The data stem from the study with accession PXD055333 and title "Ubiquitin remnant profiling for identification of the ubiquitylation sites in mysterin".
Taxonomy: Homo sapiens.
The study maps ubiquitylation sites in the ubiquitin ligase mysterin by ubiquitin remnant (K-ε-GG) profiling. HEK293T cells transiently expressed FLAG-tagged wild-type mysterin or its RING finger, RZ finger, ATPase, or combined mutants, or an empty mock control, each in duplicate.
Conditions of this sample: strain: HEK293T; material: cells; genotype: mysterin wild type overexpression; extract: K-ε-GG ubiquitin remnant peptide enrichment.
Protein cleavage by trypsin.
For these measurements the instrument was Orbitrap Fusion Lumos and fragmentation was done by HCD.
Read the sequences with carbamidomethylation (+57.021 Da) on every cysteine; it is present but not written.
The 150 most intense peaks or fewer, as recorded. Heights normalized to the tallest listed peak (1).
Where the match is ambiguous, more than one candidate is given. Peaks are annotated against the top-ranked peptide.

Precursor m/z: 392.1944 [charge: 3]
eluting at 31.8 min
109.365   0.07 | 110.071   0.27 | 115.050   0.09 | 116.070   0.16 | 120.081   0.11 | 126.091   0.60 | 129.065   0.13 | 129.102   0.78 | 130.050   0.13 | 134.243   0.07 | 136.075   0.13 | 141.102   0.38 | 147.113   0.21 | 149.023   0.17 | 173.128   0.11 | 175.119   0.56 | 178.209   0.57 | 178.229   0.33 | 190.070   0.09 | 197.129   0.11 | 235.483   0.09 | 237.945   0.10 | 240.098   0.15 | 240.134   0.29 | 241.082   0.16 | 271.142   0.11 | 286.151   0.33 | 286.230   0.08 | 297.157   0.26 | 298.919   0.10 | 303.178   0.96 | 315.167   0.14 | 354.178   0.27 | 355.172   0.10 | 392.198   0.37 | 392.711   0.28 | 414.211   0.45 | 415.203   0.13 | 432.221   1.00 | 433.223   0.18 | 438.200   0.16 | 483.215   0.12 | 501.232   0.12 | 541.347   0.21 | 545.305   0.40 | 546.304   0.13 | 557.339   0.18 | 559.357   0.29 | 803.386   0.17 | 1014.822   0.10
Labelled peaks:
m/z 175.119: y1
m/z 303.178: y2
m/z 432.221: y3
m/z 545.305: y4
m/z 803.386: y6
m/z 501.232: b3
m/z 286.151: y2-NH3
m/z 414.211: y3-H2O
m/z 354.178: b2-H2O
m/z 483.215: b3-H2O
m/z 392.198: p(3+)
m/z 433.223: y3+i
m/z 546.304: y4+i
Possible identities:
  EK[GG]EELEQR: 0.99
Modifications: a diglycine remnant of ubiquitin on K2
Theoretical neutral mass: 1173.5626 Da
Intensity explained: 40%
Bond coverage: 6 of 7
Source protein: Eukaryotic translation initiation factor 3 subunit A (EIF3A, Q14152)
Position in protein: 590-597